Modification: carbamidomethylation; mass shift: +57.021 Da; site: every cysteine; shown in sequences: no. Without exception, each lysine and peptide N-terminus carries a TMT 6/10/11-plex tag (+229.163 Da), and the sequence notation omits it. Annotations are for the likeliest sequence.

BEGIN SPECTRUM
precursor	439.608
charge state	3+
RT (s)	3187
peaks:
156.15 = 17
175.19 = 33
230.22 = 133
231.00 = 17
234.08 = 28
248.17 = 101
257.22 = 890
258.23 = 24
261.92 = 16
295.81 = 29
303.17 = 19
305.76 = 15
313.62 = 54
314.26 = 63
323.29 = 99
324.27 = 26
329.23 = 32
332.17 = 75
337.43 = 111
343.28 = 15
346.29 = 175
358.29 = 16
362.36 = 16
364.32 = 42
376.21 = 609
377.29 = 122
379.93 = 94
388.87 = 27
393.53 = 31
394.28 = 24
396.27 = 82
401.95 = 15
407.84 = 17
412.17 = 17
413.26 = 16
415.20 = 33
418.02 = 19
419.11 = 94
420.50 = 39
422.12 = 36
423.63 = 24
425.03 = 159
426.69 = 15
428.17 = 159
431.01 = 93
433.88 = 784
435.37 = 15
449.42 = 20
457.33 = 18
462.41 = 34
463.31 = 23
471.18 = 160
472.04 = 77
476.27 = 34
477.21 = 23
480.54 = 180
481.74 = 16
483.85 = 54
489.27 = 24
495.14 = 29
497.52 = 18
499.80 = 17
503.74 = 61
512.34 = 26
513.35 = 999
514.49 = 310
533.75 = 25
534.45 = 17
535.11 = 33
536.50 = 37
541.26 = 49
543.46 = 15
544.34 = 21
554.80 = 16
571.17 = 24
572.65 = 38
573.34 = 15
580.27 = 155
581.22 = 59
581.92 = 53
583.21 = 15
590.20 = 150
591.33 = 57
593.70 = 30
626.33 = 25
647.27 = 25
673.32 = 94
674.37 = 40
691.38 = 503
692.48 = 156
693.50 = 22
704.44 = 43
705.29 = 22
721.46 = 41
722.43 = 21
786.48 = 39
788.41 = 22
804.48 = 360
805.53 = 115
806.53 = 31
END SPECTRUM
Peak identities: y2 (513.35) | y2++ (257.22) | precursor-H2O+++ (433.88) | y1 (376.21) | b4 (691.38) | b5 (804.48) | y2 isotope (514.49) | b4++ (346.29) | b6++ or y6++ (471.18) | b4 isotope (692.48) | b3 (590.20) | b5 isotope (805.53) | b4-H2O++ (337.43) | b3 isotope (591.33) | y4++ (364.32) | b5-H2O (786.48) | b2 (476.27) | y3 (626.33)
Peptide call: FVNTLHK
Probability: 0.98
Mods: only the fixed ones
Chemical formula: C56[13C]8H103N13[15N]2O14
Theoretical neutral mass: 1315.8018 Da
Bond coverage: 5 of 6
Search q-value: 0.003
Source protein: Solute carrier family 15 member 2 (SLC15A2, Q16348)
Protein's organism: Homo sapiens
Precursor neutral mass: 1315.802 Da

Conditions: Biological source: Homo sapiens. Experimental condition: material: bronchoalveolar lavage fluid supernatant; mixed groups: active TB pretreatment and end of treatment in one TMT set; extract: albumin and IgG depleted, C18 StageTip fractionated peptides; fraction: fraction 7. The proteins were cleaved with trypsin. Recorded with CID fragmentation (instrument: Orbitrap Fusion Lumos). MS2 resolution: low (0.5 m/z tolerance).